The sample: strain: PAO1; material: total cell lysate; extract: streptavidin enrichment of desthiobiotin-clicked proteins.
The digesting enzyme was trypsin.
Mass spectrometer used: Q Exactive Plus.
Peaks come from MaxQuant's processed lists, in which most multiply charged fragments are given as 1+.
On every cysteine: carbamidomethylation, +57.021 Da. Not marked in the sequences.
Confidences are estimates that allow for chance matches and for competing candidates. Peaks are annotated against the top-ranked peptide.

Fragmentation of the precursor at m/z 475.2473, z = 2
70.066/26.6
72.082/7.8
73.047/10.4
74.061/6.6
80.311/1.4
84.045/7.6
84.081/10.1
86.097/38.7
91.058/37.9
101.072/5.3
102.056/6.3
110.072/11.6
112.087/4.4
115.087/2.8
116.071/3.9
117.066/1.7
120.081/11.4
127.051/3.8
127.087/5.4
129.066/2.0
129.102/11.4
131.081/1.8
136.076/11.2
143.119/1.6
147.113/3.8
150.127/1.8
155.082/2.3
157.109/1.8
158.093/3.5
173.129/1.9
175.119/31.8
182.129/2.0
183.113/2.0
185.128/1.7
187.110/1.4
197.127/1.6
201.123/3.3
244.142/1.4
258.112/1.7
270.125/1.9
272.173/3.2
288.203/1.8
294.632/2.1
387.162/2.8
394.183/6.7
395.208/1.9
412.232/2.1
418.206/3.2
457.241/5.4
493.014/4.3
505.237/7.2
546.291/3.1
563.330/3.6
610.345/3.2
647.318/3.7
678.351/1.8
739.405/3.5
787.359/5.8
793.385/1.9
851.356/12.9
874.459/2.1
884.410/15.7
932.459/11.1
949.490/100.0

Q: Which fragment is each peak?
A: y1 +R at 175.12; y4 +LFQ at 563.33; y5 +D at 678.35; y6 +D at 793.39; b3 +RDD at 387.16; b5 +LF at 647.32; y1-H2O at 157.11; y1-NH3 at 158.09; a2 at 244.14; precursor at 949.49; imm. Q-NH3 at 84.05; imm. L/I at 86.10; imm. Q at 101.07; imm. R-NH3 at 112.09; imm. F at 120.08

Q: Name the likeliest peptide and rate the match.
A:
1) RDDLFQR, 95%

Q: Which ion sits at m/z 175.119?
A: m/z 175.119 corresponds to y1, i.e. the last residue (R), charge 1+.

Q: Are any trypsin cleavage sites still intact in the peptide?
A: 1, after R1.

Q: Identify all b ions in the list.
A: b3 and b5.

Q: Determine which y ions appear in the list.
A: y1, y4, y5 and y6.